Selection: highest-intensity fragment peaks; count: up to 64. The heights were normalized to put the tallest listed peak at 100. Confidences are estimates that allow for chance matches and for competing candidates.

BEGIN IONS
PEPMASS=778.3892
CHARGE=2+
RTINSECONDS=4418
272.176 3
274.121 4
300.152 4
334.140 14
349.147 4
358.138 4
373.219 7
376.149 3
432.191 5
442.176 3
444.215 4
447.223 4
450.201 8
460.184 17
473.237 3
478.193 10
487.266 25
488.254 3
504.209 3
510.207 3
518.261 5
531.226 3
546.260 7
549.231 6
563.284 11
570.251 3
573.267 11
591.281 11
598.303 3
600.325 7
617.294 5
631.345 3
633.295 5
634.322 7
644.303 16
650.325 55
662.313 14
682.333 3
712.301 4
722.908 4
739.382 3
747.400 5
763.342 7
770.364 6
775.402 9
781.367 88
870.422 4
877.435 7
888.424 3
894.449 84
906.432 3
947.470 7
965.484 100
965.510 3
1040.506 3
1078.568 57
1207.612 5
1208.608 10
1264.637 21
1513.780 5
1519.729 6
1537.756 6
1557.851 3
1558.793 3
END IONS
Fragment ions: 272.176 is y2, 274.121 is b3-H2O, 334.140 is FGE internal, 349.147 is b4, 373.219 is y3, 447.223 is FGEL internal, 450.201 is a5, 460.184 is b5-H2O, 478.193 is b5, 487.266 is y4, 563.284 is a6, 573.267 is b6-H2O, 591.281 is b6, 633.295 is y5-NH3, 634.322 is a7, 644.303 is b7-H2O, 650.325 is y5, 662.313 is b7, 747.400 is a8, 775.402 is b8, 781.367 is y6, 877.435 is y7-NH3, 888.424 is b9-H2O, 894.449 is y7, 906.432 is b9, 947.470 is y8-H2O, 965.484 is y8, 1078.568 is y9, 1207.612 is y10, 1264.637 is y11
Ranking: {"GSFGELALMYNTPR": "99%"}
Formula: C69H106N18O21S; Mass error: +8.9 ppm; Backbone bonds with an ion: 10 of 13; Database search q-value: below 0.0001; Precursor neutral mass: 1554.764 Da

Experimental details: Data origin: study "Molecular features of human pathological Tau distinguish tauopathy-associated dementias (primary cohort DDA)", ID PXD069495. The analysed material came from Homo sapiens. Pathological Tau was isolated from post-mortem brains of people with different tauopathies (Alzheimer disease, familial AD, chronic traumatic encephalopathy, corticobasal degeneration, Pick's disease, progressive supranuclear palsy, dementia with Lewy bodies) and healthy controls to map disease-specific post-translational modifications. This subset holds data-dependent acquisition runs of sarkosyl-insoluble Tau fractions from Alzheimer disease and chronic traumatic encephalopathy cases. The sample: material: cerebral cortex; clinical group: Alzheimer disease; extract: sarkosyl-insoluble fraction. Enzyme: trypsin. The measurements were made on timsTOF Pro.